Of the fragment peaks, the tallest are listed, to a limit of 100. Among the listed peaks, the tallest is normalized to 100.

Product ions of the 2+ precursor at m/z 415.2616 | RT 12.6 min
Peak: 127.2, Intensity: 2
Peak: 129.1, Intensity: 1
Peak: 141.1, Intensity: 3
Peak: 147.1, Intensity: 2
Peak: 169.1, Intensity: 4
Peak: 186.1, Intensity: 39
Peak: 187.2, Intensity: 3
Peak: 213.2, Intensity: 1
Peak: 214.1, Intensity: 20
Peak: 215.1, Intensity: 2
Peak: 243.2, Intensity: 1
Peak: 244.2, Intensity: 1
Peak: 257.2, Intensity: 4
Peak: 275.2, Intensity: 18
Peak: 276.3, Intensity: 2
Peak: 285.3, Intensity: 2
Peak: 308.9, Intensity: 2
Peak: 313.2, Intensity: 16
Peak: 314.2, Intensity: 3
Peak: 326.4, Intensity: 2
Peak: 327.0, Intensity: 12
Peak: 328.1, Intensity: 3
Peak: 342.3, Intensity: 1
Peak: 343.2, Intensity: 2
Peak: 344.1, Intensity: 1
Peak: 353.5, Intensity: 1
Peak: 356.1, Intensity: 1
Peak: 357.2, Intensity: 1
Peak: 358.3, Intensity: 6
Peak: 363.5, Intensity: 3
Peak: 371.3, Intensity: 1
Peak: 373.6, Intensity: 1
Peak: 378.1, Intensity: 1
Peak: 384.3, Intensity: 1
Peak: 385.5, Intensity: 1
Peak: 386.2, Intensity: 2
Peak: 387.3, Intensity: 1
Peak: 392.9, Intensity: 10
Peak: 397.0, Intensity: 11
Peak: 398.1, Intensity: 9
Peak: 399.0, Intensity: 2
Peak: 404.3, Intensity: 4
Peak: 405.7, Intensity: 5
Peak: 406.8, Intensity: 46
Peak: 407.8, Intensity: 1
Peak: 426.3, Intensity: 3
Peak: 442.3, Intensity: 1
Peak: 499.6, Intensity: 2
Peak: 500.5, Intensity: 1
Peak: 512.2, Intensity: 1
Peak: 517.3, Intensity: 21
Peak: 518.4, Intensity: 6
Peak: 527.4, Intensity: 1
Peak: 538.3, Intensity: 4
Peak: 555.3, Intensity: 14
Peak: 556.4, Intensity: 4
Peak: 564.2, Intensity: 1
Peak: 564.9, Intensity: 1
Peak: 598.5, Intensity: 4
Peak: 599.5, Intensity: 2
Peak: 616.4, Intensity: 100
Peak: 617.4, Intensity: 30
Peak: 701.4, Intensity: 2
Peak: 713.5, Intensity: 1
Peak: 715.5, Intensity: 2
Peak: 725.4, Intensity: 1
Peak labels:
y1: 147.1
y2: 275.2
y3: 404.3
y4: 517.3
y5: 616.4
y5 2+: 308.9
y6: 715.5
y6 2+: 358.3
b2: 214.1
b3: 313.2
b4: 426.3
b5: 555.3
y2-H2O: 257.2
b5-NH3: 538.3
a2: 186.1
y4 isotope: 518.4
b5 isotope: 556.4
y5 isotope: 617.4
Peptide call: NVVIEKK [0.99]
Modified residues: none | Molecular formula: C37H68N10O11 | Calculated mass: 828.5069 Da | Precursor mass error: +2.1 ppm | Explained intensity: 64% | Bond coverage: 6 of 6 | Observed mass: 828.509 Da | Order not shown by the fragments: none

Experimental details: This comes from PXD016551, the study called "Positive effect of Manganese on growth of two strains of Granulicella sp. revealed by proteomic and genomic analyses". The biological source of the sample is Granulicella sp. Peptides were generated by digestion with trypsin. MS2 spectra: CID, acquired on LTQ Orbitrap Velos. The fragment scans are low resolution (about ±0.5 m/z).